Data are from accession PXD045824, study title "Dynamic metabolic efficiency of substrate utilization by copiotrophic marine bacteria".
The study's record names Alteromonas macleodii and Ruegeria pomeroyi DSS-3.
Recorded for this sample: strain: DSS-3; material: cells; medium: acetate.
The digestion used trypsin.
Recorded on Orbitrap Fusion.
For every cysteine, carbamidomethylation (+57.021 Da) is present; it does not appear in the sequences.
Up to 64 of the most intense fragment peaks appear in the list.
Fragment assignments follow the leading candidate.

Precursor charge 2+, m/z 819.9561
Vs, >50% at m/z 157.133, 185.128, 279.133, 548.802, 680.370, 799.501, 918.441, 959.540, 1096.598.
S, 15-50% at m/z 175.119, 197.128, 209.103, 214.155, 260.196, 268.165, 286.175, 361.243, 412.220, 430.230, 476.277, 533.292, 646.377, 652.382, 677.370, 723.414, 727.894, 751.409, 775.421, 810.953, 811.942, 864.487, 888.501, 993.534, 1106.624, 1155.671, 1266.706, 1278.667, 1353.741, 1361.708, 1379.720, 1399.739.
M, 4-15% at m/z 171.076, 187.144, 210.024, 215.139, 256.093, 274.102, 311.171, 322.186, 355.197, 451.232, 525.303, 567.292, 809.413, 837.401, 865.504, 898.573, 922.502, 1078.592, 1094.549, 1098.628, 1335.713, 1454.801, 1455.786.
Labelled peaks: 157.133 -> a2 | 185.128 -> b2 | 187.144 -> internal-LT-CO | 197.128 -> internal-LT-H2O | 209.103 -> internal-HA | 215.139 -> internal-LT | 256.093 -> internal-GDT-H2O | 260.196 -> y2 | 268.165 -> b3-H2O | 274.102 -> internal-GDT | 286.175 -> b3 | 322.186 -> internal-LHA | 355.197 -> b4-H2O | 361.243 -> y3 | 412.220 -> b5-H2O | 430.230 -> b5 | 451.232 -> internal-HAIE | 476.277 -> y4 | 525.303 -> b6-H2O | 533.292 -> y5 | 548.802 -> y10++ | 646.377 -> y6 | 677.370 -> y13++ | 680.370 -> b7 | 723.414 -> a8 | 727.894 -> y14++ | 751.409 -> b8 | 775.421 -> y7 | 810.953 -> precursor-H2O++ | 864.487 -> b9 | 888.501 -> y8 | 959.540 -> y9 | 993.534 -> b10 | 1078.592 -> y10-H2O | 1096.598 -> y10 | 1106.624 -> b11 | 1266.706 -> y12 | 1278.667 -> b13 | 1335.713 -> y13-H2O | 1353.741 -> y13 | 1361.708 -> b14-H2O | 1379.720 -> b14
Suggested sequence: ALTSGLHAIEIGDTLK
Confidence in the match: 0.99
Mods: none | Molecular formula: C72H123N19O24 | Matched intensity: 70% | From protein: Glutathione hydrolase proenzyme (ggt, Q5LVR7) | Taxon: Ruegeria pomeroyi
Likely co-fragmented peptide: QIDEGAEVPLITTVR/2 at m/z 820.94, with 175.119 -> y1 | 799.501 -> y7 | 898.573 -> y8 | 1155.671 -> y11 | 1399.739 -> y13